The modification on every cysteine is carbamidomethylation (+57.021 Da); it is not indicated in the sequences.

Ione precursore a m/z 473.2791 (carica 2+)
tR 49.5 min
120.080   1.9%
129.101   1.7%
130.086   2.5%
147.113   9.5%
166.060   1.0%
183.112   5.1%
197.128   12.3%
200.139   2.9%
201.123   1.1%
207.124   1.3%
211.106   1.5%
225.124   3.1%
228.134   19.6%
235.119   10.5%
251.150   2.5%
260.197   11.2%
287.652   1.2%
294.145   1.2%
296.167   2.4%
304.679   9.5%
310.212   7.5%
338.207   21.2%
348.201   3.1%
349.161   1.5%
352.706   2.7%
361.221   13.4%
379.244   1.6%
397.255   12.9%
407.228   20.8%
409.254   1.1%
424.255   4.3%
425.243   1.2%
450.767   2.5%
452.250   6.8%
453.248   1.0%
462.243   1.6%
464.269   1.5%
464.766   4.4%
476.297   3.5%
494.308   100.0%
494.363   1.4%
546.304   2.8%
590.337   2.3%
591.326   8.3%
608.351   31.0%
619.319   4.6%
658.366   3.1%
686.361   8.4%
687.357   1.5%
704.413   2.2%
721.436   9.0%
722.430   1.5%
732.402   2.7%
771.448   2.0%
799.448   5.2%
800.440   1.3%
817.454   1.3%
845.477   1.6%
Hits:
1) (pyro)-QLLNPHLK	secure
Mods: cyclisation to pyroglutamate on the N-terminus
Monoisotopic mass: 944.5444 Da
Explained intensity: 85%
Cleavages seen: 6 of 7
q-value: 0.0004
Source protein: Large ribosomal subunit protein eL20A (rpl2001, P0CT68)
Precursor neutral mass: 944.544 Da
Residues the ladder does not order: Q1-L2
Fragment annotation: 129.101 y1-H2O; 130.086 y1-NH3; 147.113 y1; 197.128 a2; 200.139 int(LN-CO); 207.124 int(PH-CO); 225.124 b2; 228.134 int(LN); 235.119 int(PH); 251.150 int(HL); 260.197 y2; 296.167 y5-NH3²⁺; 304.679 y5²⁺; 310.212 a3; 338.207 b3; 348.201 int(PHL); 349.161 int(NPH); 352.706 y6-NH3²⁺; 361.221 y6²⁺; 379.244 y3-H2O; 397.255 y3; 409.254 y7-NH3²⁺; 424.255 a4; 452.250 b4; 462.243 int(LNPH); 464.269 parent-H2O²⁺; 464.766 parent-NH3²⁺; 476.297 y4-H2O; 494.308 y4; 591.326 y5-NH3; 608.351 y5; 658.366 a6; 686.361 b6; 704.413 y6-NH3; 721.436 y6; 771.448 a7; 799.448 b7

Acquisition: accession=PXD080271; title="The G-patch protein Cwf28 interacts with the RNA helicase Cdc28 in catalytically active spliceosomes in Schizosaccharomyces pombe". Sample from Schizosaccharomyces pombe. Sample details: strain: h- cwf28-TAP::KanMX4; genotype: Cwf28 C-terminally TAP-tagged; material: tandem affinity purification eluate from cells; treatment: bait: Cwf28-TAP; medium: YE + 5S, 32 °C; extract: tandem affinity purification, tryptic digest. The peptides come from proteins digested with trypsin. Which instrument and fragmentation? LTQ Orbitrap Elite and HCD.